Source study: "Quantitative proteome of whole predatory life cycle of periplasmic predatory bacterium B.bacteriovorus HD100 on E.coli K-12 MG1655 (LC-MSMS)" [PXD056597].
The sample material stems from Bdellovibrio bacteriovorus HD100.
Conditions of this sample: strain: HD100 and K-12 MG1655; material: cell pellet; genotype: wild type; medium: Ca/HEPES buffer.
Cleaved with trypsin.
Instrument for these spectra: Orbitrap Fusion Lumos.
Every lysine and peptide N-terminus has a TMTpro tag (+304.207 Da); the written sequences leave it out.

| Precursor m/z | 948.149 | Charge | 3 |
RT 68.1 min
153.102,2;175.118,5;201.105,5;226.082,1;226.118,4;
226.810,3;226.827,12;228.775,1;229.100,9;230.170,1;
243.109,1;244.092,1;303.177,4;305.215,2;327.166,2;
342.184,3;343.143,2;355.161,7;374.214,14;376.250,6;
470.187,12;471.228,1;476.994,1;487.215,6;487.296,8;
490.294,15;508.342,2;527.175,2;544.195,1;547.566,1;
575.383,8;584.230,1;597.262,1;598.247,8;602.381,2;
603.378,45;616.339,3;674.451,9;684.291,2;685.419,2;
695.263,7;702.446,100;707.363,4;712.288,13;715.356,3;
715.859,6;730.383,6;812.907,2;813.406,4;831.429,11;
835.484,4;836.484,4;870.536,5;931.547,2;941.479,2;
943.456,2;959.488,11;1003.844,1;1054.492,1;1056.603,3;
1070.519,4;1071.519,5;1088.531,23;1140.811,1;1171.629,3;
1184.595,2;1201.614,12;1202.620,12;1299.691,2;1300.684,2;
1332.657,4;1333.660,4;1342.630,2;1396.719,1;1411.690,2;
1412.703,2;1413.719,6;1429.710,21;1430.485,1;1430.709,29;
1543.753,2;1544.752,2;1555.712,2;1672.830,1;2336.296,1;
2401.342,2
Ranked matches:
- ANLVPAGEDQNPMIEQTNEIAQR [very strong, 99%]
Molecular formula: C113[13C]7H197N33[15N]2O42S
Explained intensity: 81%
Backbone bonds with an ion: 20 of 22
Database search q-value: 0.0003
Source protein: Tryptophan--tRNA ligase (trpS, Q6MQG1)
Species: Bdellovibrio bacteriovorus
Order not fixed by the main ion series: P5-A6, G7-E8
Ions assigned: 175.118 is y1, 303.177 is y2, 374.214 is y3, 487.296 is y4, 616.339 is y5, 730.383 is y6, 831.429 is y7, 959.488 is y8, 1088.531 is y9, 1201.614 is y10, 1332.657 is y11, 1429.710 is y12, 715.356 is y12²⁺, 1543.753 is y13, 376.250 is b1, 490.294 is b2, 603.378 is b3, 702.446 is b4, 870.536 is b6, 1056.603 is b8, 1171.629 is b9, 1299.691 is b10, 1413.719 is b11, 941.479 is y8-H2O, 1070.519 is y9-H2O, 1184.595 is y10-NH3, 1411.690 is y12-H2O, 685.419 is b4-NH3, 575.383 is a3, 674.451 is a4, 201.105 is internal PM-CO, 226.118 is internal PAG, 229.100 is internal PM, 243.109 is internal QN, 244.092 is internal DQ, 342.184 is internal PMI, 343.143 is internal NPM, 355.161 is internal PAGE, 470.187 is internal PAGED, 471.228 is internal PMIE, 598.247 is internal PAGEDQ, 305.215 is intact tag, 1202.620 is y10 13C, 1300.684 is b10 13C, 1333.660 is y11 13C, 1412.703 is y12-H2O 13C, 1430.709 is y12 13C, 1544.752 is y13 13C